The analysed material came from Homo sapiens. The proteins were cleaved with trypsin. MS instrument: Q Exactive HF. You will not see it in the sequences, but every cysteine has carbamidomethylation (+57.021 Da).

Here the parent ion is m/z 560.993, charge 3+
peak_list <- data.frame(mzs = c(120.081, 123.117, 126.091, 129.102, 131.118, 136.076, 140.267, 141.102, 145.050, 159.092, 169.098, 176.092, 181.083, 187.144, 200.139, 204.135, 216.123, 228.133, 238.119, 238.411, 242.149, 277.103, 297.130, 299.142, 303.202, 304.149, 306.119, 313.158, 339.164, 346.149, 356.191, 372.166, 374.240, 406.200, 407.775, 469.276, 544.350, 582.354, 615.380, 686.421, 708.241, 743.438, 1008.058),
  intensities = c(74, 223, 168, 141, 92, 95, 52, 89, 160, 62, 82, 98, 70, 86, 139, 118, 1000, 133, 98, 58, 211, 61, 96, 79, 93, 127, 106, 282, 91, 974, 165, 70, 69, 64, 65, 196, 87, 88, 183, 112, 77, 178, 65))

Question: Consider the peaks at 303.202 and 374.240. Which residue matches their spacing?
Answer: Peak-to-peak difference 71.038; matches alanine (A), residue mass 71.037.

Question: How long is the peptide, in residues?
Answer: Peptide length = 17 residues.

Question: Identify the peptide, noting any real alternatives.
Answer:
1. LQNIIPASTGAAK[+42.0106]AVGK (99%)

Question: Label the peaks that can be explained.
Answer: {"126.091": "immonium K(ac)-NH3", "129.102": "y1-H2O", "204.135": "y2", "228.133": "int AVG", "242.149": "b2", "303.202": "y3", "339.164": "b3-NH3", "356.191": "b3", "374.240": "y4", "469.276": "b4", "544.350": "y5", "582.354": "b5", "615.380": "y6", "686.421": "y7", "743.438": "y8"}

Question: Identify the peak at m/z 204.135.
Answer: At m/z 204.135 the ion is y2, which denotes the last 2 residues (GK), charge 1+.

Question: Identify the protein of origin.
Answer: Glyceraldehyde-3-phosphate dehydrogenase (GAPDH, P04406), residues 203 to 219.